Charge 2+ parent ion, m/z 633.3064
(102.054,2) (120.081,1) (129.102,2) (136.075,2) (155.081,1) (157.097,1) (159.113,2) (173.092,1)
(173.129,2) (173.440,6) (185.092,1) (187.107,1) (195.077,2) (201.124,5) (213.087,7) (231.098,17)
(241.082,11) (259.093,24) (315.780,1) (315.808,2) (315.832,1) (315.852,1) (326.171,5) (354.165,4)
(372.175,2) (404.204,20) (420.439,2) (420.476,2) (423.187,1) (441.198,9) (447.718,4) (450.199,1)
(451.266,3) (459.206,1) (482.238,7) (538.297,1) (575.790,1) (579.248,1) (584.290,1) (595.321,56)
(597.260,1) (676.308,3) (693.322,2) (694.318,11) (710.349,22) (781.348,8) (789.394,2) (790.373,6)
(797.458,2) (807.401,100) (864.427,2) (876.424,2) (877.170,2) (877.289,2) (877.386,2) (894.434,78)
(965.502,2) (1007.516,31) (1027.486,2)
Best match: EEISPDGSYRL - 99%
PTMs: none
Monoisotopic mass: 1264.5935 Da
Share of listed intensity explained: 84%
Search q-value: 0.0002
Taxon: Homo sapiens
Observed mass: 1264.598 Da
Residues whose order the peaks leave open: Y9-L11
Marked peaks: 102.05 is a1 | 136.08 is immonium Y | 157.10 is SP-CO internal | 173.13 is IS-CO internal | 185.09 is SP internal | 201.12 is IS internal | 213.09 is PD internal | 231.10 is a2 | 241.08 is b2-H2O | 259.09 is b2 | 354.17 is b3-H2O | 372.18 is b3 | 404.20 is y7^2 | 441.20 is b4-H2O | 447.72 is y8^2 | 451.27 is y3 | 459.21 is b4 | 538.30 is y4 | 595.32 is y5 | 676.31 is PDGSYR internal | 693.32 is y6-NH3 | 710.35 is y6 | 789.39 is y7-H2O | 790.37 is y7-NH3 | 807.40 is y7 | 876.42 is y8-H2O | 894.43 is y8 | 1007.52 is y9

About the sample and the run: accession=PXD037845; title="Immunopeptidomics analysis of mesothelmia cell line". The sample derives from Homo sapiens. The experiment did not involve protease digestion of the sample. Note that the instrument was Orbitrap Fusion.